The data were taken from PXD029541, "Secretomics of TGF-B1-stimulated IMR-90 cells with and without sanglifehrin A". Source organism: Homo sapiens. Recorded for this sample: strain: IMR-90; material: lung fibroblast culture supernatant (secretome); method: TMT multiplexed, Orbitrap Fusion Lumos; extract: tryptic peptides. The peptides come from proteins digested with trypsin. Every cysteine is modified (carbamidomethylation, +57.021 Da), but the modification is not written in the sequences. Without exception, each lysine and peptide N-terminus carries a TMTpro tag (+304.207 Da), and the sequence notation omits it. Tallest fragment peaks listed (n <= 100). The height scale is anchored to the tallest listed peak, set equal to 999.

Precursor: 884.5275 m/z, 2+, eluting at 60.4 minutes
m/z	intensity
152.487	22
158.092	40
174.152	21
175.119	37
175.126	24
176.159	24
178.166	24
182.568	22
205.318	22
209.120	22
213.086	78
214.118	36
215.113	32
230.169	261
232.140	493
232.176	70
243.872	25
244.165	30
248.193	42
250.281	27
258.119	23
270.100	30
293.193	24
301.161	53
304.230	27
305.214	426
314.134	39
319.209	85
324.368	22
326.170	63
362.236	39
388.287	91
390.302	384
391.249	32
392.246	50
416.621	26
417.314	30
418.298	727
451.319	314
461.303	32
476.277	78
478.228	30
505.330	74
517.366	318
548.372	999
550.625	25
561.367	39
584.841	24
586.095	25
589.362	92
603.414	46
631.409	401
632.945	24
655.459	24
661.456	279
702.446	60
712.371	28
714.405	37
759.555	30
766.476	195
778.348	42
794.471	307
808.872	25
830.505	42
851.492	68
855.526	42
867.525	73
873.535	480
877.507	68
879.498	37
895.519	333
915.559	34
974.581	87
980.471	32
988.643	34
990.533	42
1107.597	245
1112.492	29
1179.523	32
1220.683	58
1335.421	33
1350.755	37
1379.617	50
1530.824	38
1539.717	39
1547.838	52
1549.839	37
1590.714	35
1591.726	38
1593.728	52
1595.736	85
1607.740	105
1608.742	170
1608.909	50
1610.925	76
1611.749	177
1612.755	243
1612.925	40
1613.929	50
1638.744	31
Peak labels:
548.372 y2
418.298 b1
873.535 y5
305.214 whole tag
631.409 b3
390.302 a1
895.519 b5
517.366 b2
451.319 y1
794.471 b4
661.456 y3
1107.597 b7
766.476 a4
974.581 y6
213.086 internal PD
867.525 a5
877.507 b5-H2O
326.170 internal PDL
1220.683 b8
603.414 a3
855.526 y5-H2O
314.134 internal TPD
1350.755 y9
214.118 internal VN
478.228 internal VNYT
Sequences that fit:
1) IVNYTPDLPK, 0.99
PTMs: only the fixed ones; Calculated mass: 1767.0428 Da; Mass error: -1.3 ppm; Matched intensity: 59%; Backbone bonds with an ion: 8 of 9; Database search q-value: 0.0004; Protein match: Stromelysin-1 (MMP3, P08254); Taxon: Homo sapiens; Precursor neutral mass: 1767.040 Da; Residues whose order the peaks leave open: P6-D7